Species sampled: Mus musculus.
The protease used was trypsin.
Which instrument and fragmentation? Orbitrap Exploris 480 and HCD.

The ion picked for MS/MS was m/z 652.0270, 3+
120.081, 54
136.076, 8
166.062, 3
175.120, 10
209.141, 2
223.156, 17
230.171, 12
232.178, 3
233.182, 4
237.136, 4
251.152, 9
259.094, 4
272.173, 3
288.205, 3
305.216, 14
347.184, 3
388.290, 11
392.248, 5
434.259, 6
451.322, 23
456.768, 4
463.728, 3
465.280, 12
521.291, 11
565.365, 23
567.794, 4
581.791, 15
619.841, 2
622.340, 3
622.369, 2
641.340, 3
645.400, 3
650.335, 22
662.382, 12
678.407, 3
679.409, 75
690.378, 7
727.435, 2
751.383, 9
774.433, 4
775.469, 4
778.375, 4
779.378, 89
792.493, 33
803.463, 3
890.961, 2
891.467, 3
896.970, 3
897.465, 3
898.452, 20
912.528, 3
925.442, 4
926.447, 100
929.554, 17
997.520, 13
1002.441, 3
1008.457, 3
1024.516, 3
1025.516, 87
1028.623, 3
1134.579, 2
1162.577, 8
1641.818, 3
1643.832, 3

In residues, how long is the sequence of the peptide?
Residues: 11.

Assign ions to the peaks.
120.08  imm(F)
209.14  internal-VH-CO
223.16  internal-HI-CO
237.14  internal-VH
251.15  internal-HI
259.09  internal-EE
305.22  cleaved tag
392.25  b1
451.32  y1
456.77  y5-NH3^2+
465.28  y5^2+
521.29  b2
565.37  y2
581.79  b7^2+
622.34  a3
650.34  b3
662.38  y3-NH3
679.41  y3
751.38  a4
775.47  y4-NH3
779.38  b4
792.49  y4
898.45  a5
912.53  y5-NH3
926.45  b5
929.55  y5
997.52  a6
1025.52  b6
1028.62  y6
1134.58  a7
1162.58  b7

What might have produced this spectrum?
1. [TMTpro]-SEEEFVHINNK[TMTpro], 99%

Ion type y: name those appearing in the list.
y1, y2, y3, y4, y5 and y6.